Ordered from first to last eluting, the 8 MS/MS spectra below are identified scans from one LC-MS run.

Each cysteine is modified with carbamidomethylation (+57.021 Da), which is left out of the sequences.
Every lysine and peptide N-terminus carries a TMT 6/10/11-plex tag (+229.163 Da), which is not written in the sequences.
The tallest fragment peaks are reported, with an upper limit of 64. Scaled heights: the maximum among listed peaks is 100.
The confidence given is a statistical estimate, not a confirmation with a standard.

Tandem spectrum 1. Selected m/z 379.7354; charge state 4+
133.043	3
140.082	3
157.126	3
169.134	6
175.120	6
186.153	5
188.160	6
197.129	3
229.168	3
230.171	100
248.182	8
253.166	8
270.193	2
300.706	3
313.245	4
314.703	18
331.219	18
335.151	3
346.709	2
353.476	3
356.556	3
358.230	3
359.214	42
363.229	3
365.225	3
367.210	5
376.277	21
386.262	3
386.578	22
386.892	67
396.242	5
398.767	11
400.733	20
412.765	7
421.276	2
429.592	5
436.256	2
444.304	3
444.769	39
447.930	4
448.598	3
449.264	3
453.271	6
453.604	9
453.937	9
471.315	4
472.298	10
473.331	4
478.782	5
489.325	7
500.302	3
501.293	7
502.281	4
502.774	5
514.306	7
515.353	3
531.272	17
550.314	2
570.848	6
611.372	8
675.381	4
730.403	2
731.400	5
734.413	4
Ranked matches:
#1 EIRPVCRK [very strong]
Theoretical neutral mass: 1514.9121 Da | Organism: Homo sapiens | Neutral mass: 1514.912 Da | Order not shown by the fragments: C6-R7
Annotated peaks: 376.277 (y1 +K) | 346.709 (y3²⁺ +CR) | 396.242 (y4²⁺ +V) | 444.769 (y5²⁺ +P) | 386.578 (y7³⁺ +IR) | 359.214 (b1 +E) | 472.298 (b2 +I) | 314.703 (b3²⁺ +R) | 363.229 (b4²⁺ +P) | 412.765 (b5²⁺ +V) | 515.353 (y2-NH3) | 675.381 (y3-NH3) | 436.256 (y5-NH3²⁺) | 514.306 (y6-NH3²⁺) | 570.848 (y7-NH3²⁺) | 611.372 (b3-NH3) | 331.219 (a1) | 444.304 (a2) | 133.043 (Imm-C(cam)) | 230.171 (intact tag)

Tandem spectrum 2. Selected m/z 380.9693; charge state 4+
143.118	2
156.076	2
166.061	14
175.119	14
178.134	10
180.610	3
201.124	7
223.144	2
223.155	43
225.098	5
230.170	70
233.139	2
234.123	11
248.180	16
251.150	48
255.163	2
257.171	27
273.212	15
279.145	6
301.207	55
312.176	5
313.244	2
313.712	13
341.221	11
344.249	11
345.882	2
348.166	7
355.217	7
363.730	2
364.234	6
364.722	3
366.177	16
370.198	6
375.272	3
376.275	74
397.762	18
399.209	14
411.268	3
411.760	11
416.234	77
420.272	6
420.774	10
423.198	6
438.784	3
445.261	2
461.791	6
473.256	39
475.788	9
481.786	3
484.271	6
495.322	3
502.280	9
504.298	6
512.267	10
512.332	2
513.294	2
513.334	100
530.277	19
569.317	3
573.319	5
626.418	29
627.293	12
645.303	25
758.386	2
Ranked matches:
#1 ADGGDIHIHK [very strong]
Theoretical neutral mass: 1519.8513 Da | Organism: Homo sapiens | Neutral mass: 1519.848 Da | Order not shown by the fragments: none
Annotated peaks: 376.275 (y1 +K) | 513.334 (y2 +H) | 257.171 (y2²⁺) | 626.418 (y3 +I) | 313.712 (y3²⁺) | 255.163 (y4³⁺ +H) | 438.784 (y5²⁺ +I) | 301.207 (b1 +A) | 416.234 (b2 +D) | 473.256 (b3 +G) | 530.277 (b4 +G) | 645.303 (b5 +D) | 758.386 (b6 +I) | 495.322 (y2-H2O) | 512.267 (b4-H2O) | 627.293 (b5-H2O) | 273.212 (a1) | 445.261 (a3) | 502.280 (a4) | 223.155 (internal IH-CO) | 251.150 (internal IH) | 364.234 (internal IHI) | 366.177 (internal DIH) | 423.198 (internal GDIH) | 230.170 (intact tag)

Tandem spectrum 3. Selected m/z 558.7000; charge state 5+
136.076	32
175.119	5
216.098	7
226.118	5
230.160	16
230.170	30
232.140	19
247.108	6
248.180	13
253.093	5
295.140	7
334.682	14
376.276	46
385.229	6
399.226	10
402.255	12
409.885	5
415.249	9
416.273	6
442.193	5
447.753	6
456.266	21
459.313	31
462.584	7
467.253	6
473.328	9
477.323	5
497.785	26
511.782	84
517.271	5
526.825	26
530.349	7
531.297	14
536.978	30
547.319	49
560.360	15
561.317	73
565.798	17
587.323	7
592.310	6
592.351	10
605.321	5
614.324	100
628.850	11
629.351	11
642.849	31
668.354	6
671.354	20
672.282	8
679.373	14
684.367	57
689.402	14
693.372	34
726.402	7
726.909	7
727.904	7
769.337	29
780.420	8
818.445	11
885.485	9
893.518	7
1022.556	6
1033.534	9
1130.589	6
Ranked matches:
#1 GQPREPQVYTLPPSQEEM(+15.99)TK [strong]
Theoretical neutral mass: 2788.4471 Da | Organism: Homo sapiens | Neutral mass: 2788.464 Da | Order not shown by the fragments: G1-Q2, P3-E5, L11-M18
Annotated peaks: 376.276 (y1 +K) | 477.323 (y2 +T) | 415.249 (b2 +GQ) | 399.226 (b5²⁺ +PRE) | 447.753 (b6²⁺ +P) | 1022.556 (b7 +Q) | 511.782 (b7²⁺) | 561.317 (b8²⁺ +V) | 642.849 (b9²⁺ +Y) | 693.372 (b10²⁺ +T) | 459.313 (y2-H2O) | 230.160 (y2-H2O²⁺) | 560.360 (y3-CH4SO) | 689.402 (y4-CH4SO) | 818.445 (y5-CH4SO) | 1033.534 (y7-CH4SO) | 1130.589 (y8-CH4SO) | 780.420 (b5-NH3) | 684.367 (b10-H2O²⁺) | 216.098 (internal SQ) | 226.118 (internal QP) | 442.193 (internal PSQE) | 136.076 (Imm-Y) | 230.170 (intact tag)

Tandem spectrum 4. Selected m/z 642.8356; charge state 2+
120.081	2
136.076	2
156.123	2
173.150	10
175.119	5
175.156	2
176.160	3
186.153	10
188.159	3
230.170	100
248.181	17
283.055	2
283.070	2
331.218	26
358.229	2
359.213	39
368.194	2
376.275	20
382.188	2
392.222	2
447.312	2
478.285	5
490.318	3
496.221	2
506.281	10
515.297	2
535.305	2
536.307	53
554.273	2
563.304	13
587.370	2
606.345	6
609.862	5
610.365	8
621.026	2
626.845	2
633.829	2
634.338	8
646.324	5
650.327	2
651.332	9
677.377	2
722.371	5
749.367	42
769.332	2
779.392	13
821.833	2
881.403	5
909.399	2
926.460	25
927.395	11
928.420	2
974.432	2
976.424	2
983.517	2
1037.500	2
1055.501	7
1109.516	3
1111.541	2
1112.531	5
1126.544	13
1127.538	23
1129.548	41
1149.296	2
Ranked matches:
#1 EFGADCK [very strong]
Theoretical neutral mass: 1283.6586 Da | Organism: Homo sapiens | Neutral mass: 1283.657 Da | Order not shown by the fragments: none
Annotated peaks: 376.275 (y1 +K) | 536.307 (y2 +C) | 651.332 (y3 +D) | 722.371 (y4 +A) | 779.392 (y5 +G) | 926.460 (y6 +F) | 359.213 (b1 +E) | 506.281 (b2 +F) | 563.304 (b3 +G) | 634.338 (b4 +A) | 749.367 (b5 +D) | 909.399 (b6 +C) | 331.218 (a1) | 478.285 (a2) | 535.305 (a3) | 606.345 (a4) | 881.403 (a6) | 633.829 (precursor-H2O²⁺) | 120.081 (Imm-F) | 230.170 (intact tag)

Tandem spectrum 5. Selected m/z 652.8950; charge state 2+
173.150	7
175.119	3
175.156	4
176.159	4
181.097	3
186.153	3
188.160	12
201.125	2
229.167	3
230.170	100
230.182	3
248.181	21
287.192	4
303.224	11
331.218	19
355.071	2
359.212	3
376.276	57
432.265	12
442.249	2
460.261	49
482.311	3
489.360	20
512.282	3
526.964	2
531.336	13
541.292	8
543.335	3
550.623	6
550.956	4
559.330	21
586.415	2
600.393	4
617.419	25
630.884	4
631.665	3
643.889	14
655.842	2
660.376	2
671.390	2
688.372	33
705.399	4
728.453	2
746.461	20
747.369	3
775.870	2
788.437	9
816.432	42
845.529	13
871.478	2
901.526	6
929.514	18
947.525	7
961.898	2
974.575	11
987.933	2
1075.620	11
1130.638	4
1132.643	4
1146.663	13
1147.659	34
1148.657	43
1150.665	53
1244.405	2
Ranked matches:
#1 TEVEQLK [very strong]
Theoretical neutral mass: 1303.7753 Da | Neutral mass: 1303.775 Da | Order not shown by the fragments: none
Annotated peaks: 376.276 (y1 +K) | 489.360 (y2 +L) | 617.419 (y3 +Q) | 746.461 (y4 +E) | 845.529 (y5 +V) | 974.575 (y6 +E) | 331.218 (b1 +T) | 460.261 (b2 +E) | 559.330 (b3 +V) | 688.372 (b4 +E) | 816.432 (b5 +Q) | 929.514 (b6 +L) | 600.393 (y3-NH3) | 728.453 (y4-H2O) | 442.249 (b2-H2O) | 303.224 (a1) | 432.265 (a2) | 531.336 (a3) | 660.376 (a4) | 788.437 (a5) | 643.889 (precursor-H2O²⁺) | 230.170 (intact tag)

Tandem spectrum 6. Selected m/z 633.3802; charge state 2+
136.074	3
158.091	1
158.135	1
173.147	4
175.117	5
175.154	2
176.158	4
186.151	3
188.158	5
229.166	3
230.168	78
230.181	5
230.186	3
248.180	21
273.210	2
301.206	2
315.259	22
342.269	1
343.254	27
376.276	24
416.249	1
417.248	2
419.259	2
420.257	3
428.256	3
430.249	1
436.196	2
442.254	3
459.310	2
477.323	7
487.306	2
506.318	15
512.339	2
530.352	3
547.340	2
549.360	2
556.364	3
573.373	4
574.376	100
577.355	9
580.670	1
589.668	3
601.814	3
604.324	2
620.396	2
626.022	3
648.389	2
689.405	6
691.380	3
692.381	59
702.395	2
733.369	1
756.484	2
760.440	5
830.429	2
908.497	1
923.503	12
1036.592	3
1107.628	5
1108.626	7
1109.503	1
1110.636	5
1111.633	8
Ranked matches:
#1 IYADPTK [very strong]
Theoretical neutral mass: 1264.7433 Da | Organism: Homo sapiens | Neutral mass: 1264.746 Da | Order not shown by the fragments: none
Annotated peaks: 376.276 (y1 +K) | 477.323 (y2 +T) | 574.376 (y3 +P) | 689.405 (y4 +D) | 760.440 (y5 +A) | 923.503 (y6 +Y) | 343.254 (b1 +I) | 506.318 (b2 +Y) | 577.355 (b3 +A) | 692.381 (b4 +D) | 459.310 (y2-H2O) | 556.364 (y3-H2O) | 315.259 (a1) | 549.360 (a3) | 136.074 (Imm-Y) | 230.168 (intact tag)

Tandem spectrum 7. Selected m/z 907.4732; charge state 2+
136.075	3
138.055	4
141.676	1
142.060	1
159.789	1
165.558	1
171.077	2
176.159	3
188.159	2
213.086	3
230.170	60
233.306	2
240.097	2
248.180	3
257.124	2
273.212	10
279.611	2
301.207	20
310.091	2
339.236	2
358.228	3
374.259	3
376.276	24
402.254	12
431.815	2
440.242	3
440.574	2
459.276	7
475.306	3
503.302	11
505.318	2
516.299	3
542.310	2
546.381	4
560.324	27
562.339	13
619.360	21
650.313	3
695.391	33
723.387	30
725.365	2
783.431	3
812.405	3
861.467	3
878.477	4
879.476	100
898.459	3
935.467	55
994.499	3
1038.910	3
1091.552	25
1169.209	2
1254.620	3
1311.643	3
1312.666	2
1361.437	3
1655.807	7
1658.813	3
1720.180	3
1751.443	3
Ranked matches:
#1 ATTGYPDPYGGEK [very strong]
Theoretical neutral mass: 1812.9300 Da | Organism: Homo sapiens | Neutral mass: 1812.932 Da | Order not shown by the fragments: P8-Y9
Annotated peaks: 376.276 (y1 +K) | 505.318 (y2 +E) | 562.339 (y3 +G) | 619.360 (y4 +G) | 879.476 (y6 +PY) | 440.242 (y6²⁺) | 994.499 (y7 +D) | 1091.552 (y8 +P) | 1254.620 (y9 +Y) | 1311.643 (y10 +G) | 301.207 (b1 +A) | 402.254 (b2 +T) | 503.302 (b3 +T) | 560.324 (b4 +G) | 723.387 (b5 +Y) | 935.467 (b7 +PD) | 861.467 (y6-H2O) | 542.310 (b4-H2O) | 273.212 (a1) | 374.259 (a2) | 475.306 (a3) | 695.391 (a5) | 898.459 (precursor-H2O²⁺) | 213.086 (internal PD) | 136.075 (Imm-Y) | 230.170 (intact tag)

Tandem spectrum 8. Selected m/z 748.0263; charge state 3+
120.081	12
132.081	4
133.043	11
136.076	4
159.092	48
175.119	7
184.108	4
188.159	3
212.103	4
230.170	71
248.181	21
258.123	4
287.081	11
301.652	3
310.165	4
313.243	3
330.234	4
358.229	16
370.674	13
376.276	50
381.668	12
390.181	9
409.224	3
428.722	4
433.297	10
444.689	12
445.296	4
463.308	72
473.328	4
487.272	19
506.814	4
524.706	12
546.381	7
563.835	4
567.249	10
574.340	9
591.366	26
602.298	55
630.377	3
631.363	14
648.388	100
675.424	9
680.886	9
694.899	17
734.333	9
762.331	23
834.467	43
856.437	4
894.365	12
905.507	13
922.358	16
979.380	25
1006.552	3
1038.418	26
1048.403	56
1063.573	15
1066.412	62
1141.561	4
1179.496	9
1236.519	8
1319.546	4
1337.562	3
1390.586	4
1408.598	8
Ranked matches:
#1 QEDCCGSIGTAWGQSK [very strong]
Theoretical neutral mass: 2241.0560 Da | Organism: Homo sapiens | Neutral mass: 2241.057 Da | Order not shown by the fragments: none
Annotated peaks: 376.276 (y1 +K) | 463.308 (y2 +S) | 591.366 (y3 +Q) | 648.388 (y4 +G) | 834.467 (y5 +W) | 905.507 (y6 +A) | 1006.552 (y7 +T) | 1063.573 (y8 +G) | 358.229 (b1 +Q) | 487.272 (b2 +E) | 602.298 (b3 +D) | 762.331 (b4 +C) | 922.358 (b5 +C) | 979.380 (b6 +G) | 1066.412 (b7 +S) | 1179.496 (b8 +I) | 1236.519 (b9 +G) | 1337.562 (b10 +T) | 1408.598 (b11 +A) | 445.296 (y2-H2O) | 574.340 (y3-NH3) | 630.377 (y4-H2O) | 631.363 (y4-NH3) | 409.224 (y5-NH3²⁺) | 1048.403 (b7-H2O) | 1319.546 (b10-H2O) | 1390.586 (b11-H2O) | 330.234 (a1) | 734.333 (a4) | 894.365 (a5) | 1038.418 (a7) | 258.123 (internal AW) | 133.043 (Imm-C(cam)) | 159.092 (Imm-W) | 230.170 (intact tag)

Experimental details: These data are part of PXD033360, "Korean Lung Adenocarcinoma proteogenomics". Sampled organism(s): Homo sapiens. Sample details: material: lung tissue; clinical group: never-smoker lung adenocarcinoma without EGFR or ALK alteration; extract: tryptic peptides, high-pH reversed-phase fraction, global proteome; fraction: 7. The digest was prepared with trypsin. How were the spectra acquired? On Q Exactive, using HCD.